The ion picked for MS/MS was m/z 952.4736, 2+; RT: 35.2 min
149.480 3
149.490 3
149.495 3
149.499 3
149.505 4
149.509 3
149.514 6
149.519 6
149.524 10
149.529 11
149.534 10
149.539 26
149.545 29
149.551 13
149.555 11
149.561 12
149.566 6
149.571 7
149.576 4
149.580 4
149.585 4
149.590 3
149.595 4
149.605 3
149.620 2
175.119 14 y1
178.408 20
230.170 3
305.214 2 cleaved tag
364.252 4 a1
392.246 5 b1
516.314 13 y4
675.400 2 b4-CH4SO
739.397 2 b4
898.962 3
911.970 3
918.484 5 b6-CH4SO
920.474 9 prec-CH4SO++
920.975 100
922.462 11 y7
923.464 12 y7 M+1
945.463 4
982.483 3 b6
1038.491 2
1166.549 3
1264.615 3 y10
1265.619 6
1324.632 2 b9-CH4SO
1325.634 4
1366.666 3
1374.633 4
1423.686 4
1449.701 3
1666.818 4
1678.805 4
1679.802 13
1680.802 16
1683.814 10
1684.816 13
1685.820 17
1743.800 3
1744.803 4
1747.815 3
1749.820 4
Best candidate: [TMTpro]-SM[Oxidation]TVQDYQDLIDR 0.80
Observed mass: 1902.933 Da

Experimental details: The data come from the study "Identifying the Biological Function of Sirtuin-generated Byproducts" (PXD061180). This one is from Homo sapiens. Experimental condition: strain: HCT116; material: cell lysate; extract: soluble fraction after 48-58 °C heat gradient; multiplexed treatments: water control, O-acetyl-ADP-ribose, ADP-ribose, nicotinamide, NAD, AMP (1 mM each). Digestion enzyme: trypsin. Spectra were acquired by HCD fragmentation; the instrument was Orbitrap Fusion Lumos.